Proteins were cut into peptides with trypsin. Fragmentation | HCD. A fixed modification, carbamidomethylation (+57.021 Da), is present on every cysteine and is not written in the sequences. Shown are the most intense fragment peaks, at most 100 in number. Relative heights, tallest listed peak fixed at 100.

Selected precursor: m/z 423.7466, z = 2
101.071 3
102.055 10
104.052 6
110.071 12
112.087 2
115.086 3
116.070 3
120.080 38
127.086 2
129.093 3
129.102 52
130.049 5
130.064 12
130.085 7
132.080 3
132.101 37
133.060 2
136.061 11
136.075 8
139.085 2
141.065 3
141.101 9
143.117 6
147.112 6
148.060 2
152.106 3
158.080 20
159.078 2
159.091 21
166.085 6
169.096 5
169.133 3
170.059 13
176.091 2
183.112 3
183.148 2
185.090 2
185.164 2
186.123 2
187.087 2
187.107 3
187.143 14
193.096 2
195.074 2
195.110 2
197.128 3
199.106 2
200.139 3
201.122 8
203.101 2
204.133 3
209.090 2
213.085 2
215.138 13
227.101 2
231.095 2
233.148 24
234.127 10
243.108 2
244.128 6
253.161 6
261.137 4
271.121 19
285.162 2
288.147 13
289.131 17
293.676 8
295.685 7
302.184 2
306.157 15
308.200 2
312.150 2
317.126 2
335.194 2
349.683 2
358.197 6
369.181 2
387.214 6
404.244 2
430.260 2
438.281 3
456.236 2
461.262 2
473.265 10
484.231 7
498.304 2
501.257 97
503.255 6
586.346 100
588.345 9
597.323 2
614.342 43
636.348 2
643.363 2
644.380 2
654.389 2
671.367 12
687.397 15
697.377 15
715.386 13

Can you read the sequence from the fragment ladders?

The precursor, m/z 423.7466 with charge state 2+, has neutral mass 845.479 Da.

b series | from N-terminus | start H+ (1.007):
b2 288.147: +287.140 = a gap, perhaps M + R, or T + W
b3 387.214: +99.067 = V
b4 501.257: +114.043 = N
b5 614.342: +113.085 = L/I
b6 715.386: +101.044 = T
Remainder from the last b ion to MH+ minus water: 113.09 = L/I

These steps get as far as <gap 287.140>VNLTL, leaving the gaps open. Leu and Ile weigh the same, so both are written L.

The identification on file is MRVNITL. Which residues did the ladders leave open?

MR accounts for the 287.140 gap (calc. 287.142).
Total: 845.479 Da calculated, 845.479 Da from the precursor.

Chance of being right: 95%
Fragment matches: 104.05 imm(M); 112.09 imm(R-NH3); 132.10 y1; 215.14 y2-H2O; 233.15 y2; 271.12 b2-NH3; 288.15 b2; 349.68 b6-NH3++; 358.20 b6++; 387.21 b3; 473.27 a4; 484.23 b4-NH3; 501.26 b4; 586.35 a5; 614.34 b5; 687.40 a6; 697.38 b6-H2O; 715.39 b6